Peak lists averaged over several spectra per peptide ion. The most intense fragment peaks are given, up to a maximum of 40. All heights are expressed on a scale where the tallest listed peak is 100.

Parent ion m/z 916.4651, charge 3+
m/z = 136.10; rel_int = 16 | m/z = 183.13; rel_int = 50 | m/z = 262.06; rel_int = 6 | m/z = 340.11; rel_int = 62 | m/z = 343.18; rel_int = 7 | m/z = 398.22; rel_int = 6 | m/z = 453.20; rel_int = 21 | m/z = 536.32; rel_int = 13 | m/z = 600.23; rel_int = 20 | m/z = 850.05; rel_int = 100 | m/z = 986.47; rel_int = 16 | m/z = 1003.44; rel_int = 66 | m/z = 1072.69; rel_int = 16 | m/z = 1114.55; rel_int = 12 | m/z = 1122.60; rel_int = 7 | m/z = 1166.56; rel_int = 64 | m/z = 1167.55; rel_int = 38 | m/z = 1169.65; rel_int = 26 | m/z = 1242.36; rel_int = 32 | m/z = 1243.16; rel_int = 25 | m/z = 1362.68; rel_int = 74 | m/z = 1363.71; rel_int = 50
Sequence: TVPLEIM(+15.99)VDGDKAPVYGETLEELGR
Estimated confidence: 60%
Peak identities:
mz,ion
1003.44,y9
1166.56,y10
1362.68,y12
850.05,y23(3+)
536.32,b10(2+)
183.13,b2-H2O
986.47,y9-NH3 or a9
136.10,Y immonium
1167.55,y10 13C
1363.71,y12 13C

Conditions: The sample under study is from Zea mays. Fragmentation method: HCD. Fragment tolerance: 0.5 m/z.